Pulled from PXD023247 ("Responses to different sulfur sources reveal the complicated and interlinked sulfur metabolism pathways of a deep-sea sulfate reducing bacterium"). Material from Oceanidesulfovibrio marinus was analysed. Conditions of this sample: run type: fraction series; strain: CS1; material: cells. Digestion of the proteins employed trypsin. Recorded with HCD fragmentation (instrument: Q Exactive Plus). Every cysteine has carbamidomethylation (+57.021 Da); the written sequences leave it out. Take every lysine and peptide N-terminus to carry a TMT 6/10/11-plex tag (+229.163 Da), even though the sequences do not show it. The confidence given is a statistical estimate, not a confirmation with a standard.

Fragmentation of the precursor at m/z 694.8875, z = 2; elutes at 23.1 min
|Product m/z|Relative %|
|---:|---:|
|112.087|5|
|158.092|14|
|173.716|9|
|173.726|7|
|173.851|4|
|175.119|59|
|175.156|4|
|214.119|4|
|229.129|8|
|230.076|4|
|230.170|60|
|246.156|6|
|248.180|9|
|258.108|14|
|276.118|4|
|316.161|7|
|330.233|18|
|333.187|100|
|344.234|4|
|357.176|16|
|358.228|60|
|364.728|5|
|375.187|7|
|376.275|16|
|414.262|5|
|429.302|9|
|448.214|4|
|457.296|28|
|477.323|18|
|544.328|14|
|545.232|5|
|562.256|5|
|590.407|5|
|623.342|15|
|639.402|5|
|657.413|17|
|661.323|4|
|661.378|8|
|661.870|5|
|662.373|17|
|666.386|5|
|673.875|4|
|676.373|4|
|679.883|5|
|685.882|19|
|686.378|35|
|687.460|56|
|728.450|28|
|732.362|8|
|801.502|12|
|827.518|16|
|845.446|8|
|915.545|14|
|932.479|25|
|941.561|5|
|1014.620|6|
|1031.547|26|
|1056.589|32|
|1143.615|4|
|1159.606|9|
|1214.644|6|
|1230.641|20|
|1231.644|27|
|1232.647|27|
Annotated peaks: 175.119 y1 +R, 246.156 y2 +A, 333.187 y3 +S, 448.214 y4 +D, 562.256 y5 +N, 661.323 y6 +V, 732.362 y7 +A, 845.446 y8 +L, 932.479 y9 +S, 1031.547 y10 +V, 358.228 b1 +Q, 457.296 b2 +V, 544.328 b3 +S, 657.413 b4 +L, 728.450 b5 +A, 827.518 b6 +V, 941.561 b7 +N, 1056.589 b8 +D, 1143.615 b9 +S, 158.092 y1-NH3, 229.129 y2-NH3, 316.161 y3-NH3, 545.232 y5-NH3, 639.402 b4-H2O, 330.233 a1, 429.302 a2, 685.882 precursor-H2O(2+), 686.378 precursor-NH3(2+), 214.119 internal VN, 230.076 internal ND, 112.087 imm. R-NH3, 230.170 whole tag
Peptide call: QVSLAVNDSAR (99%)
Mods: only the fixed ones | Molecular formula: C55[13C]4H102N17[15N]O20 | Calculated monoisotopic mass: 1387.7622 Da | Precursor error: -1.3 ppm | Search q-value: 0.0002 | Residues whose order the peaks leave open: none